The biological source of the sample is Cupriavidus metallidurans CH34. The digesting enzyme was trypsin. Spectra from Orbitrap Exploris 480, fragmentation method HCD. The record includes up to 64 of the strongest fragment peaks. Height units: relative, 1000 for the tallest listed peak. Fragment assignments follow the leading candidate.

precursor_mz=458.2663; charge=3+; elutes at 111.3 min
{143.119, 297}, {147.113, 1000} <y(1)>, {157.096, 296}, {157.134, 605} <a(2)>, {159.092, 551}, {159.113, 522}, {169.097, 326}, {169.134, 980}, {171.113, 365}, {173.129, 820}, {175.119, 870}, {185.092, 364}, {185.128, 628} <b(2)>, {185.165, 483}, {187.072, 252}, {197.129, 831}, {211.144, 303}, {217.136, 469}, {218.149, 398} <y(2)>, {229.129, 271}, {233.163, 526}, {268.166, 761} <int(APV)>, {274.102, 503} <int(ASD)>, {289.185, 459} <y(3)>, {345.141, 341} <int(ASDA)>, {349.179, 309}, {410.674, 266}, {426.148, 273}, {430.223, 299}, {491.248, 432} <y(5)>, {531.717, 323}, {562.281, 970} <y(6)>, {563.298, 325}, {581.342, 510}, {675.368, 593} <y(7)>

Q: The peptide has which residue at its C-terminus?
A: Lysine (K).

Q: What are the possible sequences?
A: IAPVAVFLASDAAK - near certain

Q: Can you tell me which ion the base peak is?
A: m/z 147.113 represents y(1), namely the last residue (K), charge 1+.

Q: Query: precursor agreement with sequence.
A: The deviation from the calculated m/z of 458.2660 is +0.6 ppm.

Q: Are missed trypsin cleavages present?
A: Missed cleavages: none.